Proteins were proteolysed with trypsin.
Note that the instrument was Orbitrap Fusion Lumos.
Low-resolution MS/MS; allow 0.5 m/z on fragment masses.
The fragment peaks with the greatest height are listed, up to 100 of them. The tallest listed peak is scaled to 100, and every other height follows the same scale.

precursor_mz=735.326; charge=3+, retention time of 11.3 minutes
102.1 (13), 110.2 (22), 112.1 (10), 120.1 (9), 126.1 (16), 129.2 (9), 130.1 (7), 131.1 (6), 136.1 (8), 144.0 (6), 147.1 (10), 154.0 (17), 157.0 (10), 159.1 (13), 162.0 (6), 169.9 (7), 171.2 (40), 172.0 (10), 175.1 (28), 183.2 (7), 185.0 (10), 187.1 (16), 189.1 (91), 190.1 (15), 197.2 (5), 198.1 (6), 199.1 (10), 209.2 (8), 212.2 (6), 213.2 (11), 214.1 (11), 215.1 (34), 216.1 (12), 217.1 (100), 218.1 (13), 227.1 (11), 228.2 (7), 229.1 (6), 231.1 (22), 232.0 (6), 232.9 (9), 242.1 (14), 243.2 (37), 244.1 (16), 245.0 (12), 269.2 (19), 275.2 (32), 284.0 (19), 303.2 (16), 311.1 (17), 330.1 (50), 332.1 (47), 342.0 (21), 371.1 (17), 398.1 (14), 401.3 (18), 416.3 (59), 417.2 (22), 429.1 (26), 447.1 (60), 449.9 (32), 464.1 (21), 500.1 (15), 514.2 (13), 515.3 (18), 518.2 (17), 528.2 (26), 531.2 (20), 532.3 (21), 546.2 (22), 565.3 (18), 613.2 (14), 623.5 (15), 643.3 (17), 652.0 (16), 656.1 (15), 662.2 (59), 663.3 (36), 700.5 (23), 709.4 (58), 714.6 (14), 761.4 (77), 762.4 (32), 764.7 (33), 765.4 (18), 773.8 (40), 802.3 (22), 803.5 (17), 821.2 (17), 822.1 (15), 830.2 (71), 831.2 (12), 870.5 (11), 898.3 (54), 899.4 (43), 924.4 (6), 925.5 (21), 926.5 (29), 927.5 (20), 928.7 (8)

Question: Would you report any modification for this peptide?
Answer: None to report.

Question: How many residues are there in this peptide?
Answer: 19 amino acid residues.

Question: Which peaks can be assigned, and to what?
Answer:
175.1 y1
303.2 y2
416.3 y3
662.2 y5
761.4 y6
898.3 y7
449.9 y7^2+
623.5 y10^2+
652.0 y11^2+
773.8 y13^2+
830.2 y14^2+
217.1 b2
332.1 b3
447.1 b4
546.2 b5
514.2 y4-NH3
429.1 b4-H2O
528.2 b5-H2O
189.1 a2
518.2 a5
531.2 y4 or b10^2+
110.2 immonium H
417.2 y3 M+1
762.4 y6 M+1

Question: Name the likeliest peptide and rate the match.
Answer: SEDDVLENGTDMHVMDLQR
Estimated probability: 99%
Competing matches: none

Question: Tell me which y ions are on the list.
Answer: y1, y2, y3, y5, y6, y7, y10, y11, y13 and y14.